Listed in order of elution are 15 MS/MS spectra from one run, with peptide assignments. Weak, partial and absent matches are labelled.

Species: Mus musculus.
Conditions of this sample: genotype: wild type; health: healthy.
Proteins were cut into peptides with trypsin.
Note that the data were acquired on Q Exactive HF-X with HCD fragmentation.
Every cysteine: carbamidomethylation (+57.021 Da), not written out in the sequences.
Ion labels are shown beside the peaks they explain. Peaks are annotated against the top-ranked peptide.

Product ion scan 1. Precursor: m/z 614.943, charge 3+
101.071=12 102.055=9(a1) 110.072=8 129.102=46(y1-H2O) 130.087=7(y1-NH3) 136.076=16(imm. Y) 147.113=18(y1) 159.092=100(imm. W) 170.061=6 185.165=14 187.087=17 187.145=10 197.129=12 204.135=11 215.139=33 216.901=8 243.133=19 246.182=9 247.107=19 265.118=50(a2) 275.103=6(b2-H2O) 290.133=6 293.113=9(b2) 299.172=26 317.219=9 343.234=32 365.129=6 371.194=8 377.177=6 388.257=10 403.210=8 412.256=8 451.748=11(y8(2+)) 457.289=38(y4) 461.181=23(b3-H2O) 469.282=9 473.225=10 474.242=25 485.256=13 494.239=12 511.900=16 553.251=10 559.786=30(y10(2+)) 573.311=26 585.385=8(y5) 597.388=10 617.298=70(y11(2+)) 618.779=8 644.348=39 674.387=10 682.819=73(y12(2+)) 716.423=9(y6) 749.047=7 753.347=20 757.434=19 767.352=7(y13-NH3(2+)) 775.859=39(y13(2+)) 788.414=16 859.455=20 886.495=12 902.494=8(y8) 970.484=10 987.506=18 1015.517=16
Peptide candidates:
- EYWMDSEGEMKPGRK (99%)
Bonds covered: 9 of 14; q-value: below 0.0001; Source protein: Activated RNA polymerase II transcriptional coactivator p15 (Sub1, P11031); Neutral mass: 1841.807 Da
Probably co-isolated: LTEELAVANNR, charge 2, m/z 615.33; its peaks: b2 (215.139); b4 (473.225); y4 (474.242); y5 (573.311); y6 (644.348); y7 (757.434); y9 (1015.517)

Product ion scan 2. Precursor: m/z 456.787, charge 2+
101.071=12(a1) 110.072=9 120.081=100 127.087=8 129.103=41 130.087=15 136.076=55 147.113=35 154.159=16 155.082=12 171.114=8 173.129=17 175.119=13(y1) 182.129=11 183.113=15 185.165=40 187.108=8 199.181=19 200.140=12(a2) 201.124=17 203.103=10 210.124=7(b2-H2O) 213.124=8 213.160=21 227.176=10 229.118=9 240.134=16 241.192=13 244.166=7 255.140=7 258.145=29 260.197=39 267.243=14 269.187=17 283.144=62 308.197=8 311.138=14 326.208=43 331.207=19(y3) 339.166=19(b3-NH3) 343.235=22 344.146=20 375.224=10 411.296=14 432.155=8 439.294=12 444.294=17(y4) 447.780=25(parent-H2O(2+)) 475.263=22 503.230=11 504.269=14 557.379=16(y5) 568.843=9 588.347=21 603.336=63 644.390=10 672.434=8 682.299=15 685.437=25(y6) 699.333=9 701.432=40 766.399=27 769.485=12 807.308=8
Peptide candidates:
- QVQLLGVR (90%)
Bonds covered: 5 of 7; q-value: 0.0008; Source protein: Single-strand selective monofunctional uracil DNA glycosylase (Smug1, Q6P5C5); Neutral mass: 911.559 Da

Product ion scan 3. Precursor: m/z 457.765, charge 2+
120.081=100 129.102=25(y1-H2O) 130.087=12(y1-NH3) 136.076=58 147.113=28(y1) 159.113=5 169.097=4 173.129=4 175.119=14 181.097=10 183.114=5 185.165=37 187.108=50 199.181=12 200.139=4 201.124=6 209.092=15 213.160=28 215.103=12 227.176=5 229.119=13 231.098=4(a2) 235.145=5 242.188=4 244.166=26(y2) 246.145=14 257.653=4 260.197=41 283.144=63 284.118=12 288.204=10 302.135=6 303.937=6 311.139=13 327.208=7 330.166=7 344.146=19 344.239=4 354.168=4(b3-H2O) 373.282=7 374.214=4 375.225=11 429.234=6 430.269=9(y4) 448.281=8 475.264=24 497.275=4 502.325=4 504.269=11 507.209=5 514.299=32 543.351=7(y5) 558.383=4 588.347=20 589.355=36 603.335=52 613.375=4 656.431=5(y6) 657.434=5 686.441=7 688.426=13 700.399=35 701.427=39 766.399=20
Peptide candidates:
- EELLSVPK (90%)
Bonds covered: 5 of 7; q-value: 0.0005; Neutral mass: 913.515 Da

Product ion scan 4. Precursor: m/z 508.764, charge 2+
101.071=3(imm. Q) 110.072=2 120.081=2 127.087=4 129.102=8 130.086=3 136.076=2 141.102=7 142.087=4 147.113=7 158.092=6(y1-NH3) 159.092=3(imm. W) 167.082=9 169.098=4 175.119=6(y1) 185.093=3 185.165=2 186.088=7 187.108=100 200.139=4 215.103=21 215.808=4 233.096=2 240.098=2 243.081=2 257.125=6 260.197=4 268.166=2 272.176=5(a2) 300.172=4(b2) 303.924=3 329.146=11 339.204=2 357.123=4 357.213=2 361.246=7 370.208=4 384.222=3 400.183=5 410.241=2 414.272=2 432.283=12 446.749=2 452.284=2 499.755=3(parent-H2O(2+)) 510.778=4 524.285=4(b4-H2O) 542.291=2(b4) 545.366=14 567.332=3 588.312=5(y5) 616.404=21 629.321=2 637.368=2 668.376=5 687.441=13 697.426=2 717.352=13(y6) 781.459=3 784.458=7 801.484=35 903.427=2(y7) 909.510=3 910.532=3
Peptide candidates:
- LWELQGDR (90%)
Bonds covered: 5 of 7; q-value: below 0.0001; Source protein: UMP-CMP kinase 2, mitochondrial (Cmpk2, Q3U5Q7); Neutral mass: 1015.513 Da

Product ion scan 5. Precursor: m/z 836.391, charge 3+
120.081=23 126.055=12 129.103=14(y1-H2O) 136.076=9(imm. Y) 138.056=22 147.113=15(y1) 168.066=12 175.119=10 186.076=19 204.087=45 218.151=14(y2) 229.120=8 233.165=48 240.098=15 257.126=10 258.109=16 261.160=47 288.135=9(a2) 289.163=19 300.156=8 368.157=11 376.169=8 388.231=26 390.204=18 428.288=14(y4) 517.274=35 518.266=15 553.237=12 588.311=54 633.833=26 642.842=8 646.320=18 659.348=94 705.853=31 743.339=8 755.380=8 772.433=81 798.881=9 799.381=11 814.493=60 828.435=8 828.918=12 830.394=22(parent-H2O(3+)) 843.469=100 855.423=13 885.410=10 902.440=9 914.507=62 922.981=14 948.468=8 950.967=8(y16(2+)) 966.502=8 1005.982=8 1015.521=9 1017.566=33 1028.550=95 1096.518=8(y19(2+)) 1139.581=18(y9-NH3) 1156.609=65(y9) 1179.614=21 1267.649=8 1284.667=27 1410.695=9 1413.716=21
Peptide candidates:
- EWGYASHNGPDHWHELYPIAK (90%)
Bonds covered: 6 of 20; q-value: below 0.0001; Source protein: Carbonic anhydrase 3 (Ca3, P16015); Neutral mass: 2506.151 Da

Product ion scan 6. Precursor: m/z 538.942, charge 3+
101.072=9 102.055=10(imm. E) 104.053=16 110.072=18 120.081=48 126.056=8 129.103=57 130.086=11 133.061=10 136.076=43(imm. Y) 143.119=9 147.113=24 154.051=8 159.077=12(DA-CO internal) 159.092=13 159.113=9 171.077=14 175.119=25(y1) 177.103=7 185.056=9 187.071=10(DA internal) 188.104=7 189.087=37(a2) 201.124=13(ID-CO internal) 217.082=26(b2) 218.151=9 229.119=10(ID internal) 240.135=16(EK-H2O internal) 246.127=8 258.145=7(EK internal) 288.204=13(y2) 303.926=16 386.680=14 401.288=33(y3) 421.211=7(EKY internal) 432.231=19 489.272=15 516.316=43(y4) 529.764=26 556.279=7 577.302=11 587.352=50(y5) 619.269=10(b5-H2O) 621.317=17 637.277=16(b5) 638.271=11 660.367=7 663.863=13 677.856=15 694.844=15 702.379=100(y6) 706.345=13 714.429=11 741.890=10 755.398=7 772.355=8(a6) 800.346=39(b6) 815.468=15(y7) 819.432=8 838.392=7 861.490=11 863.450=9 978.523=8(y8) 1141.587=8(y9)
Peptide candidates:
- SEEKYYIDADLLR (90%)
Bonds covered: 10 of 12; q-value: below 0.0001; Source protein: Nuclear pore complex protein Nup54 (Nup54, Q8BTS4); Neutral mass: 1613.804 Da

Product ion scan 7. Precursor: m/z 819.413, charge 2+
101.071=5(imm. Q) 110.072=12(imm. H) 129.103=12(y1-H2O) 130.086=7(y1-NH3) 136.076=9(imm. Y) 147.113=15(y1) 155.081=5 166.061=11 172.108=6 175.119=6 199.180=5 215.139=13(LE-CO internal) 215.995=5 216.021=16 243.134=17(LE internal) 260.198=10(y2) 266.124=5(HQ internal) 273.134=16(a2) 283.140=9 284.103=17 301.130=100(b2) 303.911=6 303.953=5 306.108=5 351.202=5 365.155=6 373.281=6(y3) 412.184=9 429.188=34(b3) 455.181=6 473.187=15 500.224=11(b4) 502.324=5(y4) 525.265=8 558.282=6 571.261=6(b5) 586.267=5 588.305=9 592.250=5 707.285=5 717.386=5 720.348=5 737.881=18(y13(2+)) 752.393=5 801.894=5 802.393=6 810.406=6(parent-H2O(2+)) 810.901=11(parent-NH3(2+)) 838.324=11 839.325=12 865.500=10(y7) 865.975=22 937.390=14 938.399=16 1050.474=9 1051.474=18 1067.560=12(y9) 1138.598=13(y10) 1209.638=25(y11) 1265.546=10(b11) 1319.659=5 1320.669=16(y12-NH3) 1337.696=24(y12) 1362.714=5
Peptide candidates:
- YHQAASDSYLELLK (99%)
Bonds covered: 10 of 13; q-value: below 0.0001; Source protein: Ankyrin repeat and SAM domain-containing protein 4B (Anks4b, Q8K3X6); Neutral mass: 1636.811 Da

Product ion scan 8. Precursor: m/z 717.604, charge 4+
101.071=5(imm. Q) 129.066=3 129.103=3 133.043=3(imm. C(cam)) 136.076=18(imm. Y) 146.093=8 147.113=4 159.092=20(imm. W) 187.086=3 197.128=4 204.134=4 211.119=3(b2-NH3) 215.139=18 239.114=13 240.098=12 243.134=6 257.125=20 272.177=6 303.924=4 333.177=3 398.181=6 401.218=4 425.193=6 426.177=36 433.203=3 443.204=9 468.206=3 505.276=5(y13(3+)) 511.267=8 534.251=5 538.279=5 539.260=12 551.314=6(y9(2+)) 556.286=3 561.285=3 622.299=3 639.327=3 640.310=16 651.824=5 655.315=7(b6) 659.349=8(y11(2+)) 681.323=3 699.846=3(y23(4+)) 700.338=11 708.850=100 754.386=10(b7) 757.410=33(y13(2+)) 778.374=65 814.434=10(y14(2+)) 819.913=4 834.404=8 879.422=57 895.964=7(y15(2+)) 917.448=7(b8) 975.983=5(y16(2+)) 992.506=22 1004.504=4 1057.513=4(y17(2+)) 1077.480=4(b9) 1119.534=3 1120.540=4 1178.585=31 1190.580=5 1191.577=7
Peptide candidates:
- ARPSDQVYCYNPVTDSWSTVRPLR (90%)
Bonds covered: 9 of 23; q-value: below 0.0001; Source protein: Kelch repeat and BTB domain-containing protein 11 (Kbtbd11, Q8BNW9); Neutral mass: 2866.387 Da
Probably co-isolated: QQWITPFTNGDK, charge 2, m/z 717.86; its peaks: y1 (147.113); b2 (257.125); y4 (433.203); b3 (443.204); y5 (534.251); b4 (556.286); y6 (681.323); y7 (778.374); y8 (879.422); y9 (992.506); y10 (1178.585)

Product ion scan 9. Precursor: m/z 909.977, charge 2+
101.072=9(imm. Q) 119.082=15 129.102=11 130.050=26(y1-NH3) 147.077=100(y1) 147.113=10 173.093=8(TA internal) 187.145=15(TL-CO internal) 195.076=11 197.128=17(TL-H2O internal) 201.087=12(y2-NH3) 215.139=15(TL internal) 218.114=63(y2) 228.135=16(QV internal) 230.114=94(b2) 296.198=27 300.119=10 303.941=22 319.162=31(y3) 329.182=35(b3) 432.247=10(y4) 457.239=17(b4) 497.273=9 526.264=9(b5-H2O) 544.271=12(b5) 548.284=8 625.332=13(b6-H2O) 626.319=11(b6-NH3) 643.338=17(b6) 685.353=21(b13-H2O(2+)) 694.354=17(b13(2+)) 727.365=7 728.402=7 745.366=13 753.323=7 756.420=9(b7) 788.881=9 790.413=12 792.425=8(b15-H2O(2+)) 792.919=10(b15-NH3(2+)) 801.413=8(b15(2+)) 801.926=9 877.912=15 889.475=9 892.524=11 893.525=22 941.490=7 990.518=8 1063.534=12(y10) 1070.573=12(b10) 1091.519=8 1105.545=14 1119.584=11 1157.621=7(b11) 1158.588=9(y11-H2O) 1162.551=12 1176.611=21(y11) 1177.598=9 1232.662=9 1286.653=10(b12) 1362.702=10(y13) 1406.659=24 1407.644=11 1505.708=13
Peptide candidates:
- TQVQSVIDKASETLTAQ (99%)
Bonds covered: 13 of 16; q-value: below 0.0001; Source protein: Apolipoprotein A-I (Apoa1, Q00623); Neutral mass: 1817.939 Da

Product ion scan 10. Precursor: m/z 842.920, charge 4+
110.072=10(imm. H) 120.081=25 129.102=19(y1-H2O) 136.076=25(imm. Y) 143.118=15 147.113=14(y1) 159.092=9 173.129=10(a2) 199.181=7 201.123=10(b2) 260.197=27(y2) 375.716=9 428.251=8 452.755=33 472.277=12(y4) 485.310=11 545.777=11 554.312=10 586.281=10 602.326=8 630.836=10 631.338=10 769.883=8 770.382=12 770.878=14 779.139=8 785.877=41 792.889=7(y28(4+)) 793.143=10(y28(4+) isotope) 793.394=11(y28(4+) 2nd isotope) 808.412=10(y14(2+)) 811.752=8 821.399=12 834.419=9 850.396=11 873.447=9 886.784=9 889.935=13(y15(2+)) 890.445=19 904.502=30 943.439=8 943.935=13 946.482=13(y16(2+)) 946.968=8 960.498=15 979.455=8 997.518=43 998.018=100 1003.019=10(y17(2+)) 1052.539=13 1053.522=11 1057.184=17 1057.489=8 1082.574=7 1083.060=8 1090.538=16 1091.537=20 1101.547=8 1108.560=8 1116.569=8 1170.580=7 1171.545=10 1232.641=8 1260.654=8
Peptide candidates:
- LSGPNNEAMDHVVILYSADKIHDDVYPDLK (90%)
Bonds covered: 8 of 29; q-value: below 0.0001; Source protein: CAR-like soluble protein (Gm1123, Q1RME4); Neutral mass: 3367.651 Da

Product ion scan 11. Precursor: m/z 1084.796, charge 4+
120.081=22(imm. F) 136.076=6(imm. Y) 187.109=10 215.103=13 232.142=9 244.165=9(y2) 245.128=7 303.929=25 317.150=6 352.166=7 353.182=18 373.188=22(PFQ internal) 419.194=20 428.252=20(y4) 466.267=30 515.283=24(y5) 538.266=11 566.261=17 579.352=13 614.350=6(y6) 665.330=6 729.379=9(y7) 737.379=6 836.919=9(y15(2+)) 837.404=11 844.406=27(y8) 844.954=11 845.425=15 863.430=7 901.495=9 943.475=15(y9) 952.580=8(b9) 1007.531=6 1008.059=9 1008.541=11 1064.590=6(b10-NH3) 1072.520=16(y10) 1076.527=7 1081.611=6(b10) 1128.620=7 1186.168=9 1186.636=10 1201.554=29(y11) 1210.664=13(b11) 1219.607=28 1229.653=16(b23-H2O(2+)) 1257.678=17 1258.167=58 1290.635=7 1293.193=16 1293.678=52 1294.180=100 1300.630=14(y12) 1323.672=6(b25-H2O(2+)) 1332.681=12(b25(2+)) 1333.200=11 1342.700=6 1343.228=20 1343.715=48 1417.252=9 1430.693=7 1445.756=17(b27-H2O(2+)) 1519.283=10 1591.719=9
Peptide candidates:
- AKVVNVEIVEEPMSYIGGGKIDFSTPFQVEEVDDVSPSPK (90%)
Bonds covered: 14 of 39; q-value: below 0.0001; Source protein: Synemin (Synm, Q70IV5); Neutral mass: 4335.155 Da

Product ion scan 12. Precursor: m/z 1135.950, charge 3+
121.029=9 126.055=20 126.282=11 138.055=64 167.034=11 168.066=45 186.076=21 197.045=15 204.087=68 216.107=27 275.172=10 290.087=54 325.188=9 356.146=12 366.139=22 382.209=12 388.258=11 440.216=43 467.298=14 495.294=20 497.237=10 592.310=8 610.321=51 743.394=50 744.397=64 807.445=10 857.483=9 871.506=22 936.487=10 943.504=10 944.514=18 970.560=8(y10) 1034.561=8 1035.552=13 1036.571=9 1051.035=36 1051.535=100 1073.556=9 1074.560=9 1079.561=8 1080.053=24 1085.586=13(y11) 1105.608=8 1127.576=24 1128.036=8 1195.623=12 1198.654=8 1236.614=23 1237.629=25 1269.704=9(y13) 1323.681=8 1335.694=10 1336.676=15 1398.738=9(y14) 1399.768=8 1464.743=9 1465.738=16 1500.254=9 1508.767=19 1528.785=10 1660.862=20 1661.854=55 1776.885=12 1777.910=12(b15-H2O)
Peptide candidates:
- VPLFIRPEDDDEKQLLVEAIDVPVGTATLGR (60%)
Neutral mass: 3404.828 Da

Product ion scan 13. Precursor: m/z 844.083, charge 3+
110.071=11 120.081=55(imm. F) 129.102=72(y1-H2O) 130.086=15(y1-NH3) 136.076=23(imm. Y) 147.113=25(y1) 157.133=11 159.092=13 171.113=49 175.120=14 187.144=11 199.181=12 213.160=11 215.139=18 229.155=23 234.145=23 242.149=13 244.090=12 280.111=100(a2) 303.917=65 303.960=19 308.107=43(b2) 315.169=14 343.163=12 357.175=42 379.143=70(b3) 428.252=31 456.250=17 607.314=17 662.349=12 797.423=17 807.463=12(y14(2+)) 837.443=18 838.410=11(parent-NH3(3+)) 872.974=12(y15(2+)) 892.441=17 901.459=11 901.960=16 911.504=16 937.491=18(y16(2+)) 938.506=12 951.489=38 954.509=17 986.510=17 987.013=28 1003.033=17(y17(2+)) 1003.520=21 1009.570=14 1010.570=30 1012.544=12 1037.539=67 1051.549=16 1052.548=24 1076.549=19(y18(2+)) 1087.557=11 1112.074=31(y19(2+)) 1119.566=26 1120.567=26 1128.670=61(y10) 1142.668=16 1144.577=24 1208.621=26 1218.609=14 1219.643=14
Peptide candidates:
- CFAFMEMDEIKPGPIVIELYK (90%)
Bonds covered: 8 of 20; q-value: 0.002; Source protein: Axin interactor, dorsalization-associated protein (Aida, Q8C4Q6); Neutral mass: 2529.227 Da

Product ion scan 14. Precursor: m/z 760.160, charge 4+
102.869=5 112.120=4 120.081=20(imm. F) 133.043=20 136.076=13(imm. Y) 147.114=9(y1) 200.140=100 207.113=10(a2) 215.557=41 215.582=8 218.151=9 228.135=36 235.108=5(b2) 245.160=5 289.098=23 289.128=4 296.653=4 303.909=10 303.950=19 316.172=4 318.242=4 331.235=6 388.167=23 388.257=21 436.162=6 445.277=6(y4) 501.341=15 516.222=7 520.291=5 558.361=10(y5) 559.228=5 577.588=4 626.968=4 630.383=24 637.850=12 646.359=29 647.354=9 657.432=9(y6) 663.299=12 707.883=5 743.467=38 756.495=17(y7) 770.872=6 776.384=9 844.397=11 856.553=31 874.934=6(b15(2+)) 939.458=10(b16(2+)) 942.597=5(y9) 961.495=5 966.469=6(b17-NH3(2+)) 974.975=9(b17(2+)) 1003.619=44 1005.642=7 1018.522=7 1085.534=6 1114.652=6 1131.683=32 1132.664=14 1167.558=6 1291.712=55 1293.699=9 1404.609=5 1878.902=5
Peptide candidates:
- YAGLKKEDIAMWEVNEAFSVVVLANIK (90%)
Bonds covered: 10 of 26; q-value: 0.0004; Source protein: Acetyl-CoA acetyltransferase, mitochondrial (Acat1, Q8QZT1); Neutral mass: 3036.611 Da
Probably co-isolated: NICQFLIEIGLAK, charge 2, m/z 759.92; its peaks: y2 (218.151); b2 (228.135); y3 (331.235); b3 (388.167); y4 (388.257); y5 (501.341); b4 (516.222); y6 (630.383); y7 (743.467); y8 (856.553); y9 (1003.619); y10 (1131.683); y11 (1291.712)

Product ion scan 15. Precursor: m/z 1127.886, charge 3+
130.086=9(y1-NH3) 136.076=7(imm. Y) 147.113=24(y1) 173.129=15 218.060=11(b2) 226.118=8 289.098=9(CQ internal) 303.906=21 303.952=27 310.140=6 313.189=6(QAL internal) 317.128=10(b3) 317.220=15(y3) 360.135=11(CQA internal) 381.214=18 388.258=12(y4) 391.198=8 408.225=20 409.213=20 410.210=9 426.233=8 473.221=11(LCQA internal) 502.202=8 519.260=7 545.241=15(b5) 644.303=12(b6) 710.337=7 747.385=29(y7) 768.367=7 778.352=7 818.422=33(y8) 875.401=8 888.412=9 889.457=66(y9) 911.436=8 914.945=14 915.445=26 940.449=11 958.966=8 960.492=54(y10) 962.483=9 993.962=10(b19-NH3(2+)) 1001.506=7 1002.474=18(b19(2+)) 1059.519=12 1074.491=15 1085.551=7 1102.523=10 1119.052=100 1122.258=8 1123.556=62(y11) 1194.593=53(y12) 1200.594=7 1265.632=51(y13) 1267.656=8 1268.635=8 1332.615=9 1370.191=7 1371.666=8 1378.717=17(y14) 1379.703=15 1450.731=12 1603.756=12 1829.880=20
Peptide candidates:
- GCVLDVCLGGGSKDILCQALAAYAAACQAAGIK (90%)
Bonds covered: 15 of 32; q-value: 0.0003; Source protein: Mucin-2 (Fcgbp, E9Q9C6); Neutral mass: 3380.636 Da